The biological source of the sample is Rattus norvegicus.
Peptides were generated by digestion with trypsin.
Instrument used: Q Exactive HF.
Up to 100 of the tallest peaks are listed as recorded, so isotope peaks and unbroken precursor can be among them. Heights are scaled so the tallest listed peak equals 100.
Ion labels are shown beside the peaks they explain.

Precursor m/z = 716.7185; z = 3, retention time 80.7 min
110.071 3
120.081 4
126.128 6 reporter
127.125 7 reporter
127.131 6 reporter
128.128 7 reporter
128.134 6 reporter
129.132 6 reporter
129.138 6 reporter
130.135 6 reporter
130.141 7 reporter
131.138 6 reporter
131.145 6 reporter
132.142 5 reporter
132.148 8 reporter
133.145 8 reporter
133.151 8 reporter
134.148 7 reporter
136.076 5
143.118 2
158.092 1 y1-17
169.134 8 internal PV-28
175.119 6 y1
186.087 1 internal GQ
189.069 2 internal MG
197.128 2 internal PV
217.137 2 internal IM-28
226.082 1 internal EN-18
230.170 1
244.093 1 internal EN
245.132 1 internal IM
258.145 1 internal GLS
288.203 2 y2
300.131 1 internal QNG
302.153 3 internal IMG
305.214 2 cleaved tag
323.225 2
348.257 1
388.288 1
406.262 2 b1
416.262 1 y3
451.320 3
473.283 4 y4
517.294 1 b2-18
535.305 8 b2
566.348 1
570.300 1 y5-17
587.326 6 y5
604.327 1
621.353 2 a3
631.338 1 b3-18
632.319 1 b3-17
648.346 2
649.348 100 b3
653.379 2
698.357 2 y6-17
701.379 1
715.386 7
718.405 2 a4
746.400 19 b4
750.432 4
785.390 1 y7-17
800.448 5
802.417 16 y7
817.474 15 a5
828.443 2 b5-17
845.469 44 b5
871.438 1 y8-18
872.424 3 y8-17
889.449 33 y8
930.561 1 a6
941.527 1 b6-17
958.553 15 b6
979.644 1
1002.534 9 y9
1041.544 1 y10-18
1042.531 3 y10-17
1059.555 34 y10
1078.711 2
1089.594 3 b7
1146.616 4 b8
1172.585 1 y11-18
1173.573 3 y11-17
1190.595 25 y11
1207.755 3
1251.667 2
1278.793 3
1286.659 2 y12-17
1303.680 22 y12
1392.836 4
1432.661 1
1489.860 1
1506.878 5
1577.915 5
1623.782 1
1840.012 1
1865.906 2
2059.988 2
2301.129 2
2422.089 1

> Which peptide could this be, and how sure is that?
{"(tmtpro)-TENPVIMGLSSQNGQLR": "high"}